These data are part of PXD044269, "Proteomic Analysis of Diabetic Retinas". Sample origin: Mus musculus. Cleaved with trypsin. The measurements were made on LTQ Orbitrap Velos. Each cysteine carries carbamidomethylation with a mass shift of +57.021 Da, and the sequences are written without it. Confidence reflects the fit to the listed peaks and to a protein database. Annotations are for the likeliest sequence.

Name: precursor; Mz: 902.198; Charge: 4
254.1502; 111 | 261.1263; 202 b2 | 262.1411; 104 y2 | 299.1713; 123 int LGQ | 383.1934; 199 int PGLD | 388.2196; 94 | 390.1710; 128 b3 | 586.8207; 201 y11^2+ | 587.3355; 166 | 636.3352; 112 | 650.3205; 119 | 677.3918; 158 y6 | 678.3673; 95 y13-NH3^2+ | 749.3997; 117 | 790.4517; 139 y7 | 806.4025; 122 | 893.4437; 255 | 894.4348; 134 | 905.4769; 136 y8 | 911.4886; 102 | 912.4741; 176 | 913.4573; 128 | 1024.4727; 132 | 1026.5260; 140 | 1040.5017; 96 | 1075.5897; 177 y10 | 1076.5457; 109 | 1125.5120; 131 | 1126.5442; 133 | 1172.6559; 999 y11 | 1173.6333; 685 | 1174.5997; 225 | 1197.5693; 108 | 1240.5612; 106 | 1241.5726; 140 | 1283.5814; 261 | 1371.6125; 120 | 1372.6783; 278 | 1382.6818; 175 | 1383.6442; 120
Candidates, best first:
#1 M(ox)IEEDTEEEEDKASVLGQLASLPGLDLSSLKDK, probable
PTMs: oxidation on M1
Molecular formula: C152H253N37O61S
Bonds covered: 8 of 32
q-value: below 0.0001
Source protein: Complexin-3 (Cplx3, Q8R1B5)
Protein's organism: Mus musculus